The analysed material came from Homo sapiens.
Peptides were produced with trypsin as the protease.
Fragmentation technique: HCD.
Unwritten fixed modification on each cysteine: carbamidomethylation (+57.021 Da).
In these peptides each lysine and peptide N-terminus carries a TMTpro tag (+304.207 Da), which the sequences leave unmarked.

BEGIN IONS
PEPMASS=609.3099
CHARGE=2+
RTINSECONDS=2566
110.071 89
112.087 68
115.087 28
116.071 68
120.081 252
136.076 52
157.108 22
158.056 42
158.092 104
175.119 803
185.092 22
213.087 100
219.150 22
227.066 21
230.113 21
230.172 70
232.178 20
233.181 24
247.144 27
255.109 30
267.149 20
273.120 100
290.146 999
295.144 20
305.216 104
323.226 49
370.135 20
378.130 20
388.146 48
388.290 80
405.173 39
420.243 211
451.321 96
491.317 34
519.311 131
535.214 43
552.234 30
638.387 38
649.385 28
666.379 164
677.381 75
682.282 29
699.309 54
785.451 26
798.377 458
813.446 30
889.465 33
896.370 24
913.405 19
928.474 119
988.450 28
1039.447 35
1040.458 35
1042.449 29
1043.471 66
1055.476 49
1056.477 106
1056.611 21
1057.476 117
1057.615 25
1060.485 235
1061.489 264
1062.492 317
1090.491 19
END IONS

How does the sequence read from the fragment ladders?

For the precursor at m/z 609.3099 in charge state 2+, the neutral mass is 1216.605 Da.

y series read C-terminus first; origin at water plus a proton (19.018):
y1 175.119: +156.101 = R
y2 290.146: +115.027 = D
y3 405.173: +115.027 = D
y5 699.309: +294.136 = maybe F + F
y6 798.377: +99.068 = V
Last y ion to whole peptide (MH+): 419.24 = D with the terminal +304.21

Starting from a proton (1.007), the b series reads from the N-terminus:
b1 420.243: +419.236 = D with the terminal +304.21
b2 519.311: +99.068 = V
b3 666.379: +147.068 = F
b4 813.446: +147.067 = F
b5 928.474: +115.028 = D
Difference between MH+ less water and the last b ion: 271.13 = perhaps D + R (order unknown)

Matched to DVFFDDR, 1216.605 Da calc.

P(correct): 0.99
Identified fragments: 112.087 -> imm. R-NH3 | 120.081 -> imm. F | 157.108 -> y1-H2O | 158.092 -> y1-NH3 | 175.119 -> y1 | 219.150 -> int VF-CO | 247.144 -> int VF | 267.149 -> int FF-CO | 273.120 -> y2-NH3 | 290.146 -> y2 | 295.144 -> int FF | 305.216 -> tag ion | 378.130 -> int FDD | 388.146 -> y3-NH3 | 405.173 -> y3 | 420.243 -> b1 | 491.317 -> a2 | 519.311 -> b2 | 535.214 -> y4-NH3 | 638.387 -> a3 | 666.379 -> b3 | 682.282 -> y5-NH3 | 699.309 -> y5 | 785.451 -> a4 | 798.377 -> y6 | 813.446 -> b4 | 928.474 -> b5